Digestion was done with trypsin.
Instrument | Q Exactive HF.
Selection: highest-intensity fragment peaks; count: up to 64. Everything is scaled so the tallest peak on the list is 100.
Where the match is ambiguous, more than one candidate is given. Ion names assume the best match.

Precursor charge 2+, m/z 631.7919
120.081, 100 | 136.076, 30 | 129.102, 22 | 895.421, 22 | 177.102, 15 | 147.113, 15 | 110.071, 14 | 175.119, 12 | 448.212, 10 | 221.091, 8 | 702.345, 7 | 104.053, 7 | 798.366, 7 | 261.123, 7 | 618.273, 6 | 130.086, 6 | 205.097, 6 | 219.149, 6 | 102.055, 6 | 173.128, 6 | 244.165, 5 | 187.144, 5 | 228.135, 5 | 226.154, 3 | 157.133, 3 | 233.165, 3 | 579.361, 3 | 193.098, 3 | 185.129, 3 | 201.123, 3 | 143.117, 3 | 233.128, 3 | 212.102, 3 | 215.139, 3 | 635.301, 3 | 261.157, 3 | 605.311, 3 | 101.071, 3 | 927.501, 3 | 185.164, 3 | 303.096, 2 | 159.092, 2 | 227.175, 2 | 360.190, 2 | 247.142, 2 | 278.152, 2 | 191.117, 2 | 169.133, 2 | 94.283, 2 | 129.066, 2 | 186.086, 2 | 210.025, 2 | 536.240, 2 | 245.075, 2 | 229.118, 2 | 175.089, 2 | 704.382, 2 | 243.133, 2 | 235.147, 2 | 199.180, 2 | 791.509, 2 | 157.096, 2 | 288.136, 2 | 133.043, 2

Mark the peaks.
imm E 102.055; imm M 104.053; imm F 120.081; y1-H2O+ 129.102; y1-NH3+ 130.086; imm Y 136.076; y1+ 147.113; internal GF-CO 177.102; a2+ 193.098; internal VE-CO 201.123; internal GF 205.097; b2+ 221.091; internal VE 229.118; y2-NH3+ 261.123; y2+ 278.152; internal PYV 360.190; y7++ 448.212; y4+ 536.240; y5-NH3+ 618.273; y5+ 635.301; y6+ 798.366; y7+ 895.421

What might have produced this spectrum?
1. YGFPYVEEMK - 99%